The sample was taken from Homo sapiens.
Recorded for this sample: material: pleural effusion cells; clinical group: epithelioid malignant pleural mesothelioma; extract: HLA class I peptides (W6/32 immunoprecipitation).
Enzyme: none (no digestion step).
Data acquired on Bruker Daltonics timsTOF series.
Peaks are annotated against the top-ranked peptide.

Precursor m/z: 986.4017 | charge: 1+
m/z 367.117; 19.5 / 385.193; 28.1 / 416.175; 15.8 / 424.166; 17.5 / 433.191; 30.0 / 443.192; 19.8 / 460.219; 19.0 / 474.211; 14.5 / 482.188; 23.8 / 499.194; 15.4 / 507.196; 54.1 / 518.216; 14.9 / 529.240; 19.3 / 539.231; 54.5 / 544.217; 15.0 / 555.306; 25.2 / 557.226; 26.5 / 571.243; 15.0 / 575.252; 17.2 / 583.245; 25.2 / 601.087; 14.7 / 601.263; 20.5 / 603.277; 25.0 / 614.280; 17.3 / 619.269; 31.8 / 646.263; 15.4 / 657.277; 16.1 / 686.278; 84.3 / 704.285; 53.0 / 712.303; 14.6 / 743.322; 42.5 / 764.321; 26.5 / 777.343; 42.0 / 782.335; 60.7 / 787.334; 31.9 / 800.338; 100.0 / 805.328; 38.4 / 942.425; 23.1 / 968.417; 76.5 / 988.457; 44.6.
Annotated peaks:
- 499.19: y4
- 646.26: y5 +F
- 743.32: y6 +P
- 800.34: y7 +G
- 575.25: b6
- 704.29: b7 +E
- 805.33: b8 +T
- 782.34: y7-H2O
- 557.23: b6-H2O
- 686.28: b7-H2O
- 787.33: b8-H2O
- 777.34: a8
- 968.42: precursor-H2O
Assignment: GEGPFSETY
Confidence: 99%
Modified residues: none | Bond coverage: 7 of 8 | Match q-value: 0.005 | Precursor neutral mass: 985.394 Da | Stretches of unproven order: G1-E2